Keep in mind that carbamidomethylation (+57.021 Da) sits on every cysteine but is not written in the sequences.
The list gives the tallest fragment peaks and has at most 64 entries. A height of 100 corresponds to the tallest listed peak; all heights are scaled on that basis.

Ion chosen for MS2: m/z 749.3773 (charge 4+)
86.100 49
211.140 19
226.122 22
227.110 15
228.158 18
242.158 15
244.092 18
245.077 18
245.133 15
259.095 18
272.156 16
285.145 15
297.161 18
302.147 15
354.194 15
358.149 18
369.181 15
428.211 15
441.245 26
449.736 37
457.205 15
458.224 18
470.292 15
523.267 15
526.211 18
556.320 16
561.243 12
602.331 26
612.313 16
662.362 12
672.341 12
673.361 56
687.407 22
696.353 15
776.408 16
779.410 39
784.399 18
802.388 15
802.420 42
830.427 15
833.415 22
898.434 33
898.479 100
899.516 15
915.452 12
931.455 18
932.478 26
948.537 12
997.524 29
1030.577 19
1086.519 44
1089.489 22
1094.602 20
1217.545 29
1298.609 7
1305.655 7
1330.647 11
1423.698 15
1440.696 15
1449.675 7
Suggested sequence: LLGSDGSPLMDMLQLAEEPVPQAGQELR
Probability correct: 0.90
Modified residues: none; Chemical formula: C128H212N34O44S2; Calculated mass: 2993.4838 Da; Precursor error: -1.2 ppm; Intensity explained: 34%; Backbone bonds with an ion: 10 of 27; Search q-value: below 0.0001; From protein: Nicotinate phosphoribosyltransferase (NAPRT, Q6XQN6); Residues: 426-453; Organism: Homo sapiens; Measured neutral mass: 2993.480 Da; Order not shown by the fragments: L1-D11, Q14-L15, A16-E17, P21-Q22, G24-R28
Fragment matches: int GQEL (428.211), y8++ (449.736), y5 (602.331), y11++ (612.313), y6 (673.361), y7-NH3 (784.399), y8 (898.479), y9 (997.524), b11 (1086.519), y10 (1094.602), b12 (1217.545), b13 (1330.647), y13 (1423.698), b14-H2O (1440.696)

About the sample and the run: This sample is of Homo sapiens origin. Experimental condition: material: induced pluripotent stem cells; strain: 32R1-P32. The protease here was trypsin. MS instrument: TripleTOF 5600.